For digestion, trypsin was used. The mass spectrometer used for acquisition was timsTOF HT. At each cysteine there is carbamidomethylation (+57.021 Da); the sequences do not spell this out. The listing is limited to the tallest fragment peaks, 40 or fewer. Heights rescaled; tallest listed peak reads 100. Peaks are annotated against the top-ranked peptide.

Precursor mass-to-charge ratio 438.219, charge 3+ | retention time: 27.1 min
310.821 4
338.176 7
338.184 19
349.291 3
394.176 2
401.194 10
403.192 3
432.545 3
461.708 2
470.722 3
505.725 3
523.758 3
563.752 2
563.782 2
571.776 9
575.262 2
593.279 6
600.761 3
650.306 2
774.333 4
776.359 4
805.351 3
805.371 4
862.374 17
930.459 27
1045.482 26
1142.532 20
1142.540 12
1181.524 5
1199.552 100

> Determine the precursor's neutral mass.
1311.635 Da, i.e. (m/z − 1.00728) × 3.

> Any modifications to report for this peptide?
Modifications to report: none.

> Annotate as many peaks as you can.
y2	338.184
precursor-NH3+++	432.545
y9++	571.776
internal PDHSR	593.279
y6-NH3	776.359
y7	930.459
y8	1045.482
y9	1142.532
y10-H2O	1181.524
y10	1199.552

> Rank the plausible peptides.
{"LGPDHSRPDYR": "98%"}